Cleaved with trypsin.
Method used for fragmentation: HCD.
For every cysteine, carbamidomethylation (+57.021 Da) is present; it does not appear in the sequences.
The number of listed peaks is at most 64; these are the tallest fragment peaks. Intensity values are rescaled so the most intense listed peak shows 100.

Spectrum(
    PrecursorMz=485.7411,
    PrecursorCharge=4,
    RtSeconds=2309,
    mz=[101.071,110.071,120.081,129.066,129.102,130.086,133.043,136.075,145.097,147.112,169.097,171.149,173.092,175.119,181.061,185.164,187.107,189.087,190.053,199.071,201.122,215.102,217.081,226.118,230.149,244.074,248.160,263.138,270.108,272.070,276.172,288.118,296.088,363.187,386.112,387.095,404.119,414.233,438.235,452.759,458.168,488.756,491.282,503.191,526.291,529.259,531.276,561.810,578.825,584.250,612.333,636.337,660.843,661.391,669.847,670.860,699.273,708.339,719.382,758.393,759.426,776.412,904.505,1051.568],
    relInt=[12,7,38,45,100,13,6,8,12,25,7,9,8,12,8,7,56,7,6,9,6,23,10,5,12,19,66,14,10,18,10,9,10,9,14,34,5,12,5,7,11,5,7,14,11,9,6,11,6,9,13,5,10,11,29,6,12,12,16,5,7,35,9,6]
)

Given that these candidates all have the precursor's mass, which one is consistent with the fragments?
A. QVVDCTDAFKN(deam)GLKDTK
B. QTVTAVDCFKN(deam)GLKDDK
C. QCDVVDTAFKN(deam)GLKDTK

C
Tally of matched b and y ions: 12 for A, 2 for B and 16 for C.

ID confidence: 0.99
Annotated peaks: a1 = 101.071, Imm-F = 120.081, y1-H2O = 129.102, y1-NH3 = 130.086, Imm-C(cam) = 133.043, y1 = 147.112, y3-H2O 2+ = 173.092, int DV-CO = 187.107, int DT-CO = 189.087, int DT-H2O = 199.071, int DV = 215.102, int DT = 217.081, y2-H2O = 230.149, y2 = 248.160, int DTA-H2O = 270.108, b2-NH3 = 272.070, int FK = 276.172, int DTA = 288.118, y3 = 363.187, b3-H2O = 386.112, b3-NH3 = 387.095, b3 = 404.119, int KN(deam)GL = 414.233, y8 2+ = 452.759, y4 = 491.282, b4 = 503.191, y9 2+ = 526.291, y10 2+ = 561.810, b5-H2O = 584.250, y11 2+ = 612.333, y12-H2O 2+ = 660.843, y6 = 661.391, y12 2+ = 669.847, b6-H2O = 699.273, y13 2+ = 719.382, y7 = 776.412, y8 = 904.505, y9 = 1051.568